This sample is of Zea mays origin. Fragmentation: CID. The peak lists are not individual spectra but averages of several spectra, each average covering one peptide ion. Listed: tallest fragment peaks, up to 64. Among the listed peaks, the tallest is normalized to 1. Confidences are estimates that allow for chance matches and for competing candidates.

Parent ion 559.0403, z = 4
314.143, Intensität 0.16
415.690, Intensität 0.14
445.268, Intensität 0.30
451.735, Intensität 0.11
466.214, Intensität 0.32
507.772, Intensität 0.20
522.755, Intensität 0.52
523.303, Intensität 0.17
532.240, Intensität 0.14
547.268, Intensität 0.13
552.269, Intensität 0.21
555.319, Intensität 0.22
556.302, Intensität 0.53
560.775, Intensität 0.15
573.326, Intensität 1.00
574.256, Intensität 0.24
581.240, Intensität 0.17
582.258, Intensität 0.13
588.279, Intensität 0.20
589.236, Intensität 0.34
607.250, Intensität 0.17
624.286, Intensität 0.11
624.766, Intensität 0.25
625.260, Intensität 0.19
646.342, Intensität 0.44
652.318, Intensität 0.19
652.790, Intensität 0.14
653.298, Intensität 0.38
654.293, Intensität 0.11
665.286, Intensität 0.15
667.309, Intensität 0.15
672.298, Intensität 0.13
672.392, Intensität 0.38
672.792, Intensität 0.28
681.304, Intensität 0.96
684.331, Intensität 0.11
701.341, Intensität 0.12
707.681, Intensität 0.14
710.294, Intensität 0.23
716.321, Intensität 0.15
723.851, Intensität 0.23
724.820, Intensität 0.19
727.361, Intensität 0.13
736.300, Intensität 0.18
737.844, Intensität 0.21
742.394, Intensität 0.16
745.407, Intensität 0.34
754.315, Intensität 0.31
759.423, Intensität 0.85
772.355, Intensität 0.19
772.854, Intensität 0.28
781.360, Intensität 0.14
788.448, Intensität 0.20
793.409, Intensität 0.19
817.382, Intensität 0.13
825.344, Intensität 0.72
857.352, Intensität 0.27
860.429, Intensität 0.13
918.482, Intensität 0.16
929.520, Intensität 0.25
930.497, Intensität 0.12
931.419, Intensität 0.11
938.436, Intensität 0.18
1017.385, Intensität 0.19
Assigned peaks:
mz,ion
445.268,y4
573.326,y5
672.392,y6
759.423,y7
929.520,y9
652.318,y12++
552.269,b5
793.409,b7
522.755,b9++
588.279,b10++
652.790,b11++
681.304,b12++
737.844,b13++
781.360,b14++
556.302,y5-NH3
742.394,y7-NH3
672.298,b12-H2O++
672.792,b12-NH3++
772.355,b14-H2O++
772.854,b14-NH3++
314.143,internal QNA
Leading candidate: ITEAHIQHNMEGLSVQNALK
Conf.: 0.99
Elemental formula: C95H157N29O31S
Theoretical neutral mass: 2232.1321 Da
Backbone bonds with an ion: 11 of 19